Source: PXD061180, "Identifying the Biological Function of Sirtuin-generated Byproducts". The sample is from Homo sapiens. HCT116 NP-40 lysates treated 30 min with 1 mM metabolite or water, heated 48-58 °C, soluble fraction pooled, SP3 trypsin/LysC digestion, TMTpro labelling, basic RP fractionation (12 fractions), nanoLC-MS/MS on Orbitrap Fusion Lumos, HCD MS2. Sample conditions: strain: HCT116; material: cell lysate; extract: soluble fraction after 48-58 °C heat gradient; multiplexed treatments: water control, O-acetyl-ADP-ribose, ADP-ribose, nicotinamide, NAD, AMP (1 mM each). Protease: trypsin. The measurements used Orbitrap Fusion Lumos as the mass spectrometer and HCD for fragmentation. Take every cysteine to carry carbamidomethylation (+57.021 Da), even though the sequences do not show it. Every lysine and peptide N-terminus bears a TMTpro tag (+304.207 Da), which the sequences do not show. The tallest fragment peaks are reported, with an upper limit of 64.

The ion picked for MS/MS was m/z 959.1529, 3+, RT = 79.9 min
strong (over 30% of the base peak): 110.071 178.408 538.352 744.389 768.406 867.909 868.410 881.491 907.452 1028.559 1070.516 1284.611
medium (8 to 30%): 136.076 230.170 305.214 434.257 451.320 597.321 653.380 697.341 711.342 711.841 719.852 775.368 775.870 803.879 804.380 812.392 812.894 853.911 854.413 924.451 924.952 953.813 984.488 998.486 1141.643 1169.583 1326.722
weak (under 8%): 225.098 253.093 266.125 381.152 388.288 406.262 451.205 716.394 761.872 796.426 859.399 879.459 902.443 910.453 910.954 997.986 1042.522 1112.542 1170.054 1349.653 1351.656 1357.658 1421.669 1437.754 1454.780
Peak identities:
* 110.071 = imm H
* 136.076 = imm Y
* 225.098 = internal DH-CO
* 253.093 = internal DH
* 266.125 = internal HQ
* 305.214 = whole tag
* 381.152 = internal DHQ
* 406.262 = a1
* 434.257 = b1
* 451.205 = internal HQGQ
* 451.320 = y1
* 538.352 = y2
* 597.321 = b2
* 653.380 = y3
* 711.342 = b8++
* 711.841 = b8++ 13C
* 716.394 = a3
* 744.389 = b3
* 768.406 = y4
* 775.368 = b9++
* 775.870 = b9++ 13C
* 796.426 = y11++
* 803.879 = b10++
* 804.380 = b10++ 13C
* 859.399 = b11-NH3++
* 867.909 = b11++
* 868.410 = b11++ 13C
* 879.459 = a4
* 881.491 = y5
* 907.452 = b4
* 924.451 = b12++
* 924.952 = b12++ 13C
* 997.986 = b13++
* 998.486 = b13++ 13C
* 1028.559 = y6
* 1042.522 = a5
* 1070.516 = b5
* 1141.643 = y7
* 1169.583 = b6
* 1284.611 = b7
* 1326.722 = y9
* 1421.669 = b8
* 1437.754 = y10-NH3
* 1454.780 = y10
Candidate: EYFYYVDHQGQLFLDDSK 0.99
Modified residues: only the fixed ones | Calculated mass: 2874.4362 Da | Mass error: +0.2 ppm | Backbone bonds with an ion: 17 of 17 | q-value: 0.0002 | From protein: UPF0598 protein C8orf82 (C8orf82, Q6P1X6) | Location: 42-59 | Residues the ladder does not order: none